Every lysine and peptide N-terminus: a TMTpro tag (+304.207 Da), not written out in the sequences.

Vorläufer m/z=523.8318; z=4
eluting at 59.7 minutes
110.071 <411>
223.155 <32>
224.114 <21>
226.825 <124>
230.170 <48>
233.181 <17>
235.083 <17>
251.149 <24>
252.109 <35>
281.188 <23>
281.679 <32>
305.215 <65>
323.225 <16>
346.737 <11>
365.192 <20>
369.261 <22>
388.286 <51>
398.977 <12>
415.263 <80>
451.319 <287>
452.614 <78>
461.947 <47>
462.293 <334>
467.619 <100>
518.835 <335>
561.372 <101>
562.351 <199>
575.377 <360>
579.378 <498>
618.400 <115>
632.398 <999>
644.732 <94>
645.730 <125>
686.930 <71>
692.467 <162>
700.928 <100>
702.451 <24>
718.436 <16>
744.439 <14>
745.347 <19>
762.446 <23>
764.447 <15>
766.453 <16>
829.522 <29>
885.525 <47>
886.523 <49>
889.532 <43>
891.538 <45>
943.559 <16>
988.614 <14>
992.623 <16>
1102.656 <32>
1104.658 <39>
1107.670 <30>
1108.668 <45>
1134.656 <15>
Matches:
1. KADLLNHIQK (0.99)
Mods: only the fixed ones; Formula: C76[13C]21H165N19[15N]6O24; Theoretical neutral mass: 2091.2986 Da; Matched intensity: 74%; Bond coverage: 8 of 9; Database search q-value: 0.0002; Protein: Sensory/regulatory protein RpfC (hik, Q6MJD1); Residues the ladder does not order: A2-D3
Annotated peaks: immonium H = 110.071, int(HI-CO) = 223.155, int(NH-CO) = 224.114, int(HI) = 251.149, int(NH) = 252.109, y2-NH3^2 = 281.679, intact tag = 305.215, y3^2 = 346.737, int(LNH) = 365.192, b1^2 = 369.261, y4^2 = 415.263, y1 = 451.319, b3^2 = 462.293, b7^3 = 467.619, b4^2 = 518.835, y2-NH3 = 562.351, b5^2 = 575.377, y2 = 579.378, b6^2 = 632.398, y3 = 692.467, b7^2 = 700.928, y4 = 829.522, y5 = 943.559

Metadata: The sample was taken from Bdellovibrio bacteriovorus HD100. Sample details: strain: HD100 and K-12 MG1655; material: cell pellet; genotype: wild type; medium: Ca/HEPES buffer. enzyme=trypsin. Recorded on Orbitrap Fusion Lumos.